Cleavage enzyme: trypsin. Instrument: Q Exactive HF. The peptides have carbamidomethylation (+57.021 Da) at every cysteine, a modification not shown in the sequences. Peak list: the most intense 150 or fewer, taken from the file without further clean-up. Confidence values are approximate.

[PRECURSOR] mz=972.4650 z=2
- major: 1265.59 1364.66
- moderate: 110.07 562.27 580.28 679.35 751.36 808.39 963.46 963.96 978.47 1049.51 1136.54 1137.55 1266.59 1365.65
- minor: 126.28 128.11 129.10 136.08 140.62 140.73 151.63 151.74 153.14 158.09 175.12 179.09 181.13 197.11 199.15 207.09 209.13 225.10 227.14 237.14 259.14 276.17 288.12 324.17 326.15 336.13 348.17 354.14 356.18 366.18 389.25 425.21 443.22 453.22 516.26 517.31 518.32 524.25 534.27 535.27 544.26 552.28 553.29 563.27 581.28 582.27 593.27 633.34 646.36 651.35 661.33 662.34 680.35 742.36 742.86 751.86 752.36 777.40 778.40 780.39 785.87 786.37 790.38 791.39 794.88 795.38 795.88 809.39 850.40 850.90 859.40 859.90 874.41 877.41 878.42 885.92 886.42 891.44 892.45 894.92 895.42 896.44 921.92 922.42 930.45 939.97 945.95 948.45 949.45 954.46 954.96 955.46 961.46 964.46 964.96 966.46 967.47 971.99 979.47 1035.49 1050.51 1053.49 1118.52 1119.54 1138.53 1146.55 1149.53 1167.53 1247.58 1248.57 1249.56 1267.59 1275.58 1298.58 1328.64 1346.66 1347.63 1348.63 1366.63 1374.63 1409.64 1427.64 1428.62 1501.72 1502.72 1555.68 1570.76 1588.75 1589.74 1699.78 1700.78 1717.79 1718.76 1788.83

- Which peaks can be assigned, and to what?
  1265.59 (y11); 1364.66 (y12); 1136.54 (y10); 1266.59 (y11+i); 580.28 (b5); 110.07 (Imm-H); 963.46 (precursor-H2O^2); 1365.65 (y12+i); 963.96 (precursor-H2O^2+i); 562.27 (b5-H2O); 978.47 (y8); 679.35 (b6); 751.36 (y13^2); 1049.51 (y9); 1137.55 (y10+i); 808.39 (b7); 552.28 (a5); 794.88 (y14^2); 751.86 (y13^2+i); 1501.72 (y13); 227.14 (b2); 175.12 (y1); 209.13 (b2-H2O); 225.10 (int SH); 517.31 (y4); 1247.58 (y11-H2O); 128.11 (a1); 1717.79 (y15); 895.42 (b8); 356.18 (b3); 964.46 (precursor-H2O^2+2i); 979.47 (y8+i); 1588.75 (y14); 199.15 (a2); 795.38 (y14^2+i); 891.44 (y7); 1502.72 (y13+i); 237.14 (int HV); 1248.57 (y11-NH3); 1050.51 (y9+i); 581.28 (b5+i); 324.17 (int SHV); 790.38 (b7-H2O); 859.40 (y15^2); 1267.59 (y11+2i); 948.45 (b9-H2O); 661.33 (b6-H2O); 777.40 (y6); 563.27 (b5-H2O+i); 197.11 (int SH-CO); 877.41 (b8-H2O); 680.35 (b6+i); 443.22 (b4); 276.17 (y2); 646.36 (y5); 894.92 (y16^2); 651.35 (a6); 1589.74 (y14+i); 389.25 (y3); 809.39 (b7+i); 425.21 (b4-H2O); 354.14 (int ESH); 785.87 (y14-H2O^2); 966.46 (b9); 850.40 (y15-H2O^2); 553.29 (a5+i); 892.45 (y7+i); 1347.63 (y12-NH3); 786.37 (y14-H2O^2+i); 1119.54 (y10-H2O+i); 1167.53 (b11); 742.86 (y13-H2O^2+i); 1118.52 (y10-H2O); 1053.49 (b10); 518.32 (y4+i); 348.17 (int HVE-H2O); 1249.56 (y11-NH3+i); 850.90 (y15-H2O^2+i); 742.36 (y13-H2O^2); 207.09 (int SH-H2O); 336.13 (int ESH-H2O); 949.45 (b9-H2O+i); 878.42 (b8-H2O+i); 1555.68 (b14); 964.96 (precursor-H2O^2+3i); 1298.58 (b12); 1149.53 (b11-H2O); 778.40 (y6+i); 885.92 (y16-H2O^2); 259.14 (y2-NH3); 1699.78 (y15-H2O); 874.41 (y7-NH3); 366.18 (int HVE); 752.36 (y13^2+2i); 967.47 (b9+i); 780.39 (a7); 288.12 (int AES); 795.88 (y14^2+2i); 886.42 (y16-H2O^2+i); 1035.49 (b10-H2O); 158.09 (y1-NH3); 1700.78 (y15-H2O+i); 1348.63 (y12-NH3+i); 1788.83 (y16)

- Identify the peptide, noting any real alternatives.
  [Acetyl]-LAESHVESASNMEQLTR (fairly confident)